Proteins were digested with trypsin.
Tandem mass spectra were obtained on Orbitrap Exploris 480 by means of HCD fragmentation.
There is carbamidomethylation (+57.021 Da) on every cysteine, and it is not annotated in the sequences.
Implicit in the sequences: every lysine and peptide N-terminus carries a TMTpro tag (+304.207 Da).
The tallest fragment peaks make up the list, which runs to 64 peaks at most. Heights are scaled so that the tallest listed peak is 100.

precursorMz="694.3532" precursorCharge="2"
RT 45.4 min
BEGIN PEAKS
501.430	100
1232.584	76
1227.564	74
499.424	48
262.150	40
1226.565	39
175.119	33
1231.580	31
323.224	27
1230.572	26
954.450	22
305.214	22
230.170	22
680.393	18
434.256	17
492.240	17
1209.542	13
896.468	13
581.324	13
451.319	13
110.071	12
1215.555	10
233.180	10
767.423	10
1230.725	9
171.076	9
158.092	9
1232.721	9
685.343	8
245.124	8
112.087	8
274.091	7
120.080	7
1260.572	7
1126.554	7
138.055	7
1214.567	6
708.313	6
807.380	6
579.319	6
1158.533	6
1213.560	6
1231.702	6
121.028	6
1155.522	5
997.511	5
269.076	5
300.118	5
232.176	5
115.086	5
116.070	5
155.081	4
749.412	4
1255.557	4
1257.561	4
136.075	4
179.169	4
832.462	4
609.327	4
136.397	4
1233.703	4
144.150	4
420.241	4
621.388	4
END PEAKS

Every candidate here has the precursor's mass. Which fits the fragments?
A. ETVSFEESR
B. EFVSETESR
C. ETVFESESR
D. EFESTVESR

Choice B, EFVSETESR.

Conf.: 99%
Fragment annotation: R-NH3 immonium (112.09) | F immonium (120.08) | y1-NH3 (158.09) | y1 (175.12) | y2-NH3 (245.12) | y2 (262.15) | intact tag (305.21) | b1 (434.26) | y4 (492.24) | b2 (581.32) | b3 (680.39) | precursor-H2O²⁺ (685.34) | y6 (708.31) | b4-H2O (749.41) | b4 (767.42) | y7 (807.38) | b5 (896.47) | y8 (954.45) | b6 (997.51) | b7 (1126.55)